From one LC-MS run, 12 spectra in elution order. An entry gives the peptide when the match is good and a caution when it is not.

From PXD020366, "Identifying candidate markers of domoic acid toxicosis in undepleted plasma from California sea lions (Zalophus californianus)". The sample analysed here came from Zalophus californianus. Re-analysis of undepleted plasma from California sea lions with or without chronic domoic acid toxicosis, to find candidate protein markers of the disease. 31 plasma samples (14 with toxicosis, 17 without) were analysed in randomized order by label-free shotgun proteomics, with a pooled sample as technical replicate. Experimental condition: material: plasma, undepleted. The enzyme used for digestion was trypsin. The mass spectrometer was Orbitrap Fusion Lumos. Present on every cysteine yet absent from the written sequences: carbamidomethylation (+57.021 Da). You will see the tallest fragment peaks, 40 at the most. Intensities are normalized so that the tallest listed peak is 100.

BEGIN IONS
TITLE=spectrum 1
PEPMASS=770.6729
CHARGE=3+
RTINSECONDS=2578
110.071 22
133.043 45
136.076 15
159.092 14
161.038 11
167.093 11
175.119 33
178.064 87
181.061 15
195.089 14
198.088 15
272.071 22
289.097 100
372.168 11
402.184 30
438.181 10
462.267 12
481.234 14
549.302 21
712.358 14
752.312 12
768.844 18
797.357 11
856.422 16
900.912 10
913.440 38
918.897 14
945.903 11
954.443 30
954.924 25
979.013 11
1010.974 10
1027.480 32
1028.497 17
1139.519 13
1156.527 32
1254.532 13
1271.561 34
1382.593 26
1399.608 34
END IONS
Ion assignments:
175.119: y1+ +R
462.267: y4+ +SSL
549.302: y5+ +S
712.358: y6+ +Y
856.422: y8+ +SG
913.440: y9+ +G
1027.480: y10+ +N
1156.527: y11+ +E
1271.561: y12+ +D
1399.608: y13+ +Q
768.844: y14++ +H
797.357: y15++ +G
918.897: y17++ +GW
1010.974: y19++ +IA
289.097: b2+ +CQ
402.184: b3+ +I
1254.532: y12-NH3+
1382.593: y13-NH3+
945.903: y18-NH3++
272.071: b2-NH3+
133.043: a1+
167.093: int GH-CO
195.089: int GH
372.168: int AGWG
110.071: H immonium
136.076: Y immonium
159.092: W immonium
Suggested sequence: CQIAGWGHQDENGSGYSSSLR with an M+1 precursor
Estimated confidence: very strong
Bonds covered: 15 of 20
Protein: Serine protease HGFAC (HGFAC, A0A6P9FJN8)
Location: 536-556
Taxon: Zalophus californianus
Measured neutral mass: 2308.997 Da (M+1 peak)

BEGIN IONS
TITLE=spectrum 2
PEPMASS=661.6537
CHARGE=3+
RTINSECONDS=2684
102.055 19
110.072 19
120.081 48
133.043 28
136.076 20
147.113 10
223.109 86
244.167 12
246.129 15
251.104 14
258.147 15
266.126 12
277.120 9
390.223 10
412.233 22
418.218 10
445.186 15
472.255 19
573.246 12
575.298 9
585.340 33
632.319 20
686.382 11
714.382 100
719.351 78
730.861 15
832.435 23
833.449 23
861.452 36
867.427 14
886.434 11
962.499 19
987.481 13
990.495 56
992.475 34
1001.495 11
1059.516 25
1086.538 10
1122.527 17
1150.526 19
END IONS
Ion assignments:
147.113: y1+ +K
412.233: y3+ +HQ
575.298: y4+ +Y
632.319: y5+ +G
719.351: y6+ +S
832.435: y7+ +I
992.475: y8+ +C
472.255: b4+
585.340: b5+ +I
714.382: b6+ +E
861.452: b7+ +F
990.495: b8+ +E
1150.526: b9+ +C
258.147: y2-NH3+
962.499: a8+
1122.527: a9+
266.126: int HQ
277.120: int EF
445.186: int SGYH
102.055: E immonium
110.072: H immonium
120.081: F immonium
133.043: C(cam) immonium
136.076: Y immonium
Suggested sequence: TRDVIEFECISGYHQK with an M+1 precursor
Estimated confidence: very strong
Bonds covered: 11 of 15
Protein: Complement factor H isoform X1 (CFH, A0A6P9ETT6)
Location: 913-928
Taxon: Zalophus californianus
Measured neutral mass: 1981.939 Da (M+1 peak)

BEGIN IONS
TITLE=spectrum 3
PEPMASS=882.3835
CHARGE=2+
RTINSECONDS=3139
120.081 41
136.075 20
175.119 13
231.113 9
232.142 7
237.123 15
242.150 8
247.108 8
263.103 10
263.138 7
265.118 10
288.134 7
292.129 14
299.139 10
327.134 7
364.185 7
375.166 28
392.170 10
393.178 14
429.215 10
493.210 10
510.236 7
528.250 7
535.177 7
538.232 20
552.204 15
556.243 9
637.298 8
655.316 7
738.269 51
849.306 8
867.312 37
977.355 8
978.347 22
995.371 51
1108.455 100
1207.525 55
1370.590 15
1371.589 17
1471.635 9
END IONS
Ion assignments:
175.119: y1+ +R
232.142: y2+ +G
392.170: y3+ +C
552.204: y4+ +C
738.269: y6+ +GE
867.312: y7+ +E
995.371: y8+ +Q
1108.455: y9+ +I
1207.525: y10+ +V
1370.590: y11+ +Y
1471.635: y12+ +T
292.129: b3+ +SGF
393.178: b4+ +T
556.243: b5+ +Y
655.316: b6+ +V
1371.589: b12+
535.177: y4-NH3+
849.306: y7-H2O+
977.355: y8-H2O+
978.347: y8-NH3+
375.166: b4-H2O+
538.232: b5-H2O+
637.298: b6-H2O+
528.250: a5+
237.123: int TY-CO
242.150: int IQ
247.108: int TY-H2O
263.138: int YV
265.118: int TY
364.185: int TYV
120.081: F immonium
136.075: Y immonium
Suggested sequence: SGFTYVIQEGECCGR with an M+1 precursor
Estimated confidence: very strong
Bonds covered: 11 of 14
Protein: von Willebrand factor (VWF, A0A6J2D4I9)
Location: 2479-2493
Taxon: Zalophus californianus
Measured neutral mass: 1762.752 Da (M+1 peak)

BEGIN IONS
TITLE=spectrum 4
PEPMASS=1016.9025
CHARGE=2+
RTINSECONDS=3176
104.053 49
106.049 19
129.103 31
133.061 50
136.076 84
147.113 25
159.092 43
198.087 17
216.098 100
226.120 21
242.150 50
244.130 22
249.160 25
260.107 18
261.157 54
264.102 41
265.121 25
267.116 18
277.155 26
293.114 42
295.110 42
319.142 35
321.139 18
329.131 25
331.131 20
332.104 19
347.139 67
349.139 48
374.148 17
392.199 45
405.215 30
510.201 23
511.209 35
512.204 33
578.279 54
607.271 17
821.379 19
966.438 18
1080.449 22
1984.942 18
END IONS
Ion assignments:
147.113: y1+ +K
261.157: y2+ +N
392.199: y3+ +M
578.279: y4+ +W
821.379: y6+ +GW
1080.449: y9+ +DGS
293.114: b2+ +YE
129.103: y1-H2O+
244.130: y2-NH3+
265.121: a2+
332.104: int GNC
104.053: M immonium
136.076: Y immonium
159.092: W immonium
Suggested sequence: YEGNCAEQDGSGWWMNK with an M+1 precursor
Estimated confidence: strong
Bonds covered: 7 of 16
Protein: Fibrinogen gamma chain (FGG, A0A6J2DFB1)
Location: 348-364
Taxon: Zalophus californianus
Measured neutral mass: 2031.790 Da (M+1 peak)

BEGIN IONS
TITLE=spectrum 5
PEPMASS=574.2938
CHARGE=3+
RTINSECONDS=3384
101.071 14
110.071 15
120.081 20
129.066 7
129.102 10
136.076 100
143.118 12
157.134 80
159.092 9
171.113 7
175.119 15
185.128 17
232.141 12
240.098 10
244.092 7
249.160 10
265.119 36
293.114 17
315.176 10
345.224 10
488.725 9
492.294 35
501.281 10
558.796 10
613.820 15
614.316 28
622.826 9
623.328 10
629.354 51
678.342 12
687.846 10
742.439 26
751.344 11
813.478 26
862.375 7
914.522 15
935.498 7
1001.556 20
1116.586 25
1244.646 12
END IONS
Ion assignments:
175.119: y1+ +R
232.141: y2+ +G
345.224: y3+ +L
492.294: y4+ +F
629.354: y5+ +H
315.176: y5++
742.439: y6+ +L
813.478: y7+ +A
914.522: y8+ +T
1001.556: y9+ +S
501.281: y9++
1116.586: y10+ +D
558.796: y10++
1244.646: y11+ +Q
622.826: y11++
185.128: b2+ +AI
613.820: y11-H2O++
614.316: y11-NH3++
678.342: y12-H2O++
157.134: a2+
143.118: int LG-CO
171.113: int LG
244.092: int QD
265.119: int YE-CO
293.114: int YE
101.071: Q immonium
110.071: H immonium
120.081: F immonium
136.076: Y immonium
623.328: y11++ isotope
Suggested sequence: AIYEQDSTALHFLGR
Estimated confidence: very strong
Bonds covered: 12 of 14
Protein: Angiotensinogen (AGT, A0A6J2D9B9)
Location: 455-469
Taxon: Zalophus californianus
Measured neutral mass: 1719.860 Da
Termini: one end was not made by the enzyme

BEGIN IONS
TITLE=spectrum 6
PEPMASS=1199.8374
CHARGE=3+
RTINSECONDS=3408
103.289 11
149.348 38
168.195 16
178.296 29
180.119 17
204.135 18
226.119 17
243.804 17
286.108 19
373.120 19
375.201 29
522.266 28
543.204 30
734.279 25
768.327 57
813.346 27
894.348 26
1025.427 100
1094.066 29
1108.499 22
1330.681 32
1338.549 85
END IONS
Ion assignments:
204.135: y2+ +GK
375.201: y4+ +GN
522.266: y5+ +F
813.346: y7+ +CM
1025.427: y9+ +PD
1338.549: y12+ +PSE
226.119: int PQ
373.120: int PDC
Suggested sequence: CLDTEESGTNSPTVPQGPSGEDPSEPDCMFGNGK with an M+1 precursor
Estimated confidence: weak
Measured neutral mass: 3596.490 Da (M+1 peak)

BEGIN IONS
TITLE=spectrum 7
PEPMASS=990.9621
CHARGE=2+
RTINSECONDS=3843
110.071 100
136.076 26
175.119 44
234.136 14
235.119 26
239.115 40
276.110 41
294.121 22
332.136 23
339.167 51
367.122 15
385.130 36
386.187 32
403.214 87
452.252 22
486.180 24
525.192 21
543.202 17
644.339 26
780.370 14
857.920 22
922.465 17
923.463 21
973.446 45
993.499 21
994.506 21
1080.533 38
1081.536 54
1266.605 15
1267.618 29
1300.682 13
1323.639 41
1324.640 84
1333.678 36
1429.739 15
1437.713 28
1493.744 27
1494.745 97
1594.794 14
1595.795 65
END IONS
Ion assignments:
175.119: y1+ +R
403.214: y3+ +PM
922.465: y7+
993.499: y8+ +A
1080.533: y9+ +S
1266.605: y10+ +W
1323.639: y11+ +G
1493.744: y13+ +GL
1594.794: y14+ +T
385.130: b3+ +SCH
486.180: b4+ +T
543.202: b5+ +G
386.187: y3-NH3+
857.920: y15-NH3++
367.122: b3-H2O+
525.192: b5-H2O+
239.115: int HT
110.071: H immonium
136.076: Y immonium
923.463: y7+ isotope
994.506: y8+ isotope
1081.536: y9+ isotope
1267.618: y10+ isotope
1324.640: y11+ isotope
1494.745: y13+ isotope
1595.795: y14+ isotope
Suggested sequence: SCHTGLGWSAGWYIPMR with an M+2 precursor
Estimated confidence: very strong
Bonds covered: 10 of 16
Protein: Inhibitor of carbonic anhydrase isoform X1 (LOC113916746, A0A6J2C7W4)
Location: 136-152
Taxon: Zalophus californianus
Measured neutral mass: 1979.910 Da (M+2 peak)

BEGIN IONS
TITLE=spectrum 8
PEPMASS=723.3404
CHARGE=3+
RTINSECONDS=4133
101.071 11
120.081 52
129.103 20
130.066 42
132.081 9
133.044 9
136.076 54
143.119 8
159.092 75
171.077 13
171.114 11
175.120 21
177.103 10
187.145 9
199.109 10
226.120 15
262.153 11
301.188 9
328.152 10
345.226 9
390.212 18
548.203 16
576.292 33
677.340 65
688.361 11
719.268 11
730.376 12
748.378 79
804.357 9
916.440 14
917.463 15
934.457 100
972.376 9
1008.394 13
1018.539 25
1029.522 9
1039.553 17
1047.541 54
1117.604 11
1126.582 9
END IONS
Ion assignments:
175.120: y1+ +R
262.153: y2+ +S
390.212: y3+ +Q
576.292: y4+ +W
677.340: y5+ +T
748.378: y6+ +A
934.457: y7+ +W
1047.541: y8+ +I
1008.394: b10+
916.440: y7-H2O+
1029.522: y8-H2O+
171.077: b2-H2O+
143.119: int GI-CO
171.114: int GI
199.109: int TP
548.203: int PN(+0.98)GYD
101.071: Q immonium
136.076: Y immonium
159.092: W immonium
Suggested sequence: TSTPN(+0.98)GYDNGIIWATWQSR
Estimated confidence: weak
Not ruled out: TSTPNGYDN(+0.98)GIIWATWQSR - weak
Localization is not certain.
Protein: Fibrinogen gamma chain (FGG, A0A6J2DFB1)
Location: 383-401
Taxon: Zalophus californianus
Measured neutral mass: 2166.999 Da

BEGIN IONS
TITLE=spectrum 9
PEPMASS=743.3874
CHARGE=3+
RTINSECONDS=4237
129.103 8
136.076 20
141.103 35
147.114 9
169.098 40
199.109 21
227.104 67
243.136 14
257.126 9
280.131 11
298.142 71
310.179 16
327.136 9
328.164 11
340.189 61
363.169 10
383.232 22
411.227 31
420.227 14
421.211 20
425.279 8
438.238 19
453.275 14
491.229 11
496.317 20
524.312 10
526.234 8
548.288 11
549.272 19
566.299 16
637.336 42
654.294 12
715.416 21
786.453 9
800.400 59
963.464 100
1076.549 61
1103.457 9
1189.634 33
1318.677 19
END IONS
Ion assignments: no assignments
Suggested sequence: unidentified
Measured neutral mass: 2227.140 Da

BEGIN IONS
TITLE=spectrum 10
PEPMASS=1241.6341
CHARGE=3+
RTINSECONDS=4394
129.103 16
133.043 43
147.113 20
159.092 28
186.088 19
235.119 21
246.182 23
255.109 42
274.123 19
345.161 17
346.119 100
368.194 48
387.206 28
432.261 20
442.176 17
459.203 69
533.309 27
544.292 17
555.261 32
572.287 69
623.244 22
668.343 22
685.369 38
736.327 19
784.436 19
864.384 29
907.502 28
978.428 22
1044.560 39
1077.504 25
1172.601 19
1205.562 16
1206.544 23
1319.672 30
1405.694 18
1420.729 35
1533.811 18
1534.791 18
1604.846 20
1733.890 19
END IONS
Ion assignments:
147.113: y1+ +K
246.182: y2+ +V
432.261: y3+ +W
533.309: y4+ +T
907.502: y7+ +NFL
1044.560: y8+ +H
1172.601: y9+ +Q
1319.672: y10+ +F
1420.729: y11+ +T
1533.811: y12+ +L
1604.846: y13+ +A
1733.890: y14+ +E
1405.694: y24++
186.088: b2+ +NA
346.119: b3+ +C
459.203: b4+ +L
572.287: b5+ +L
685.369: b6+ +L
784.436: b7+ +V
129.103: y1-H2O+
442.176: b4-NH3+
555.261: b5-NH3+
668.343: b6-NH3+
544.292: a5+
235.119: int PH
274.123: int CL
345.161: int ACL
387.206: int CLL
623.244: int PHDASD
133.043: C(cam) immonium
159.092: W immonium
Suggested sequence: NACLLLVQPHDASDLQNVEALTFQHNFLTWVK with an M+1 precursor
Estimated confidence: very strong
Bonds covered: 19 of 31
Protein: Angiotensinogen (AGT, A0A6J2D9B9)
Location: 330-361
Taxon: Zalophus californianus
Measured neutral mass: 3721.880 Da (M+1 peak)

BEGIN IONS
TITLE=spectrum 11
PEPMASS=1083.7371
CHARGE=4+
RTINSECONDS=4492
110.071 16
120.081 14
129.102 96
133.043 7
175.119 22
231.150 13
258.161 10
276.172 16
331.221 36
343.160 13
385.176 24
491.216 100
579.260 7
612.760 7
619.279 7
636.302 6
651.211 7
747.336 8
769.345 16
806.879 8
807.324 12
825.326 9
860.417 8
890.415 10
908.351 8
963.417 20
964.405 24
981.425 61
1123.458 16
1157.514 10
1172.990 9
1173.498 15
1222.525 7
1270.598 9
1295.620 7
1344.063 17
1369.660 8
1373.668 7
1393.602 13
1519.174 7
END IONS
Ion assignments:
175.119: y1+ +R
331.221: y2+ +R
769.345: y5+ +CYD
385.176: y5++
981.425: y7+ +PD
491.216: y7++
612.760: y10++ +GAD
908.351: y15++
1123.458: y19++
1172.990: y20++ +V
1222.525: y21++ +V
1344.063: y23++ +NE
1393.602: y24++ +V
276.172: b2+ +KF
1295.620: b11+
963.417: y7-H2O+
964.405: y7-NH3+
258.161: b2-H2O+
343.160: int VNE
619.279: int PSGTFE
651.211: int PDCYD
110.071: H immonium
120.081: F immonium
133.043: C(cam) immonium
1173.498: y20++ isotope
Suggested sequence: KFPSGTFEQICHLVNEVVSLTEACCAEGADPDCYDRR with an M+1 precursor
Estimated confidence: strong
Bonds covered: 13 of 36
Protein: Vitamin D-binding protein (GC, A0A6J2DNB7)
Location: 65-101
Taxon: Zalophus californianus
Measured neutral mass: 4330.919 Da (M+1 peak)

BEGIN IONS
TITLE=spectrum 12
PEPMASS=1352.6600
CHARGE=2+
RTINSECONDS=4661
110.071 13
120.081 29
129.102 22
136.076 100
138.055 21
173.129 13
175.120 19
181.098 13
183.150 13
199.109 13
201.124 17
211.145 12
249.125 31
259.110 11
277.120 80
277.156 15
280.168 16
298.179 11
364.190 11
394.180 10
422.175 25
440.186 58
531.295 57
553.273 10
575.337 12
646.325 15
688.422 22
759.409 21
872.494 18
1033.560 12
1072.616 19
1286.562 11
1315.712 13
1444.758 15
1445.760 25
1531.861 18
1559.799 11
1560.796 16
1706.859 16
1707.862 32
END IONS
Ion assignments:
175.120: y1+ +R
531.295: y4+ +ENI
646.325: y5+ +D
759.409: y6+ +L
872.494: y7+ +L
1072.616: y9+ +SL
1315.712: y11+ +NE
1444.758: y12+ +E
1559.799: y13+ +D
1706.859: y14+ +F
277.120: b2+ +EF
440.186: b3+ +Y
553.273: b4+ +L
259.110: b2-H2O+
422.175: b3-H2O+
249.125: a2+
173.129: int TV-CO
181.098: int PT-H2O
199.109: int PT
201.124: int TV
277.156: int YL
280.168: int PTV-H2O
298.179: int PTV
120.081: F immonium
136.076: Y immonium
1445.760: y12+ isotope
1560.796: y13+ isotope
1707.862: y14+ isotope
Suggested sequence: EFYLFPTVFDENESLLLDENIR with an M+1 precursor
Estimated confidence: strong
Bonds covered: 13 of 21
Protein: Ceruloplasmin (LOC113918504, A0A6J2CL08)
Location: 577-598
Taxon: Zalophus californianus
Measured neutral mass: 2703.305 Da (M+1 peak)